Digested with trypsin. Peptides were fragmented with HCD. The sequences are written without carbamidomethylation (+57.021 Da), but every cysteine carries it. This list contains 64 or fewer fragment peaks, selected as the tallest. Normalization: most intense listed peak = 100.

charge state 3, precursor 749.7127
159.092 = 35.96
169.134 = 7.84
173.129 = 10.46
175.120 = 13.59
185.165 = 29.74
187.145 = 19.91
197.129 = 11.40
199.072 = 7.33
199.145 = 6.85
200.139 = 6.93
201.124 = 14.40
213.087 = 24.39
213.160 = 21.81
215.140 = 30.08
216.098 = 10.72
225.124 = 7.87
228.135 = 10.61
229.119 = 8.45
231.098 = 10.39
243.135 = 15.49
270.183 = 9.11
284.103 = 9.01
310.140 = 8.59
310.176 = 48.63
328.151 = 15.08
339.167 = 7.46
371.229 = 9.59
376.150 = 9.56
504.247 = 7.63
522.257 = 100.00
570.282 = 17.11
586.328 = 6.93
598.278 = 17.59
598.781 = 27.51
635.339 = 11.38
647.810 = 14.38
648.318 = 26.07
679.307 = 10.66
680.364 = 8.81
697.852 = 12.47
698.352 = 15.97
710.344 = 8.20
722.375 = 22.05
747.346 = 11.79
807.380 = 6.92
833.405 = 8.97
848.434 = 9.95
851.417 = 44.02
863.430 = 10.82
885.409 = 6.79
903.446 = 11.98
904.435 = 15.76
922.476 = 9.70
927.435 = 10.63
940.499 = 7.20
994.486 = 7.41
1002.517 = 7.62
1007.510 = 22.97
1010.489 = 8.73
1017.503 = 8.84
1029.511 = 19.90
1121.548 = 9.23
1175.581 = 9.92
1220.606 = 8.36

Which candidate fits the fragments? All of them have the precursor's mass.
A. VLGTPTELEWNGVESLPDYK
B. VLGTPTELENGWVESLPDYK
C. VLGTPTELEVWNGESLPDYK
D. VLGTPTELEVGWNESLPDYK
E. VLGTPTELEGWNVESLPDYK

Option: A; peptide: VLGTPTELEWNGVESLPDYK.

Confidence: high
Marked peaks:
immonium W: 159.092
internal SL-CO: 173.129
a2: 185.165
internal SL: 201.124
internal PD: 213.087
b2: 213.160
internal EL-CO: 215.140
internal EL-H2O: 225.124
internal VE: 229.119
internal TE: 231.098
internal EL: 243.135
b3: 270.183
internal PTE-H2O: 310.140
y2: 310.176
internal PTE: 328.151
b4: 371.229
internal PDY: 376.150
y4-H2O: 504.247
y4: 522.257
y5: 635.339
b7-H2O: 680.364
y6: 722.375
y7-H2O: 833.405
y7: 851.417
b9: 940.499
y9: 1007.510
y10: 1121.548